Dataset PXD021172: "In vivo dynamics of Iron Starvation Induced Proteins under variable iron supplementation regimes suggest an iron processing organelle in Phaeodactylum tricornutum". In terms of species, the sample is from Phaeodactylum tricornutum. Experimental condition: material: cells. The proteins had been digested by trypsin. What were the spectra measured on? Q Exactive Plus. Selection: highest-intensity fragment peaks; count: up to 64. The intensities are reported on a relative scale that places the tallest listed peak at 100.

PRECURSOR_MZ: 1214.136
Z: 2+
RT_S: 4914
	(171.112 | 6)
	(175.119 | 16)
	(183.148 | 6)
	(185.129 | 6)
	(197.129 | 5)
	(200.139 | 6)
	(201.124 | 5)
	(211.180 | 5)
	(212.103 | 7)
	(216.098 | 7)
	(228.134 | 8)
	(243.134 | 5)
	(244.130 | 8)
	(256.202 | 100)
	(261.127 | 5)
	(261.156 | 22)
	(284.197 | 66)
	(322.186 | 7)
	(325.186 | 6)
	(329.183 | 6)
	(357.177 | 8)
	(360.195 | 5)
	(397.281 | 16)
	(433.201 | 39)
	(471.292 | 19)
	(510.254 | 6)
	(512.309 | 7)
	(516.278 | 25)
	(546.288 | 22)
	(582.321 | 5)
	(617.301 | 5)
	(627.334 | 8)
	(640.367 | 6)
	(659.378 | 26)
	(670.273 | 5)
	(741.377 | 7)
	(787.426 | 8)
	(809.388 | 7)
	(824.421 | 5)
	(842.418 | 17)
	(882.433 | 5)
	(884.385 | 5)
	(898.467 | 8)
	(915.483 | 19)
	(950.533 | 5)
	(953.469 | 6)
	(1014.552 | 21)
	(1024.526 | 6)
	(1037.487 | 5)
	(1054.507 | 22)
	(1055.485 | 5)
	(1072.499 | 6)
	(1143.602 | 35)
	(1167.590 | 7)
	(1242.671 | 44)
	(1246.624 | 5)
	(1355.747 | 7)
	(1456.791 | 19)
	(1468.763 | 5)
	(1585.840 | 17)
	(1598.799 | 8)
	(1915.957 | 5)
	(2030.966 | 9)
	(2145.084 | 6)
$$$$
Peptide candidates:
1. (cam)-IILDDNTETIVEVQQLLGDNK	85%
Modified residues: carbamidomethylation on the N-terminus; Monoisotopic mass: 2426.2540 Da; Intensity explained: 74%; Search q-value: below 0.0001; Protein match: ATP synthase subunit beta, chloroplastic (atpB, A0T0D2); Species: Phaeodactylum tricornutum; Measured neutral mass: 2426.257 Da; Residues whose order the peaks leave open: G18-D19, N20-K21
Annotation: 261.156 (y2 +NK), 433.201 (y4 +GD), 546.288 (y5 +L), 659.378 (y6 +L), 787.426 (y7 +Q), 915.483 (y8 +Q), 1014.552 (y9 +V), 1143.602 (y10 +E), 1242.671 (y11 +V), 1355.747 (y12 +I), 1456.791 (y13 +T), 1585.840 (y14 +E), 1915.957 (y17 +DNT), 2030.966 (y18 +D), 171.112 (b1 +(cam)-I), 284.197 (b2 +I), 397.281 (b3 +L), 512.309 (b4 +D), 627.334 (b5 +D), 741.377 (b6 +N), 842.418 (b7 +T), 1072.499 (b9 +ET), 244.130 (y2-NH3), 898.467 (y8-NH3), 824.421 (b7-H2O), 953.469 (b8-H2O), 1054.507 (b9-H2O), 1055.485 (b9-NH3), 1167.590 (b10-H2O), 256.202 (a2), 200.139 (int. VQ-CO), 216.098 (int. NT), 228.134 (int. VQ), 357.177 (int. EVQ)